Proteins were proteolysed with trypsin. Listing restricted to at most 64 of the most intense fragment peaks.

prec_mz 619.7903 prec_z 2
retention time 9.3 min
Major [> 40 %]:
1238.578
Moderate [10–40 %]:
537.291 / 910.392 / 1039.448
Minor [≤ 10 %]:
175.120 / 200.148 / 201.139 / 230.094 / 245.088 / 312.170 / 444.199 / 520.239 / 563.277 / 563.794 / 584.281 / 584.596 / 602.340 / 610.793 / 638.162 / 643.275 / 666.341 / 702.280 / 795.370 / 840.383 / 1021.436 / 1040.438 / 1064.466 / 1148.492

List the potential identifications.
AKEDEEPGAHR (0.99)

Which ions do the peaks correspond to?
175.120: y1, 537.291: y5, 666.341: y6, 795.370: y7, 910.392: y8, 1039.448: y9, 584.281: y10++, 702.280: b6, 1064.466: b10, 1021.436: y9-H2O, 610.793: parent-H2O++, 1238.578: parent

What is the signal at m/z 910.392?
The ion y8 accounts for m/z 910.392: the last 8 residues (DEEPGAHR), charge 1+.

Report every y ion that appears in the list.
y1, y5, y6, y7, y8, y9 and y10.

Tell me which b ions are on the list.
b6 and b10.

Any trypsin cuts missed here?
1: after K2.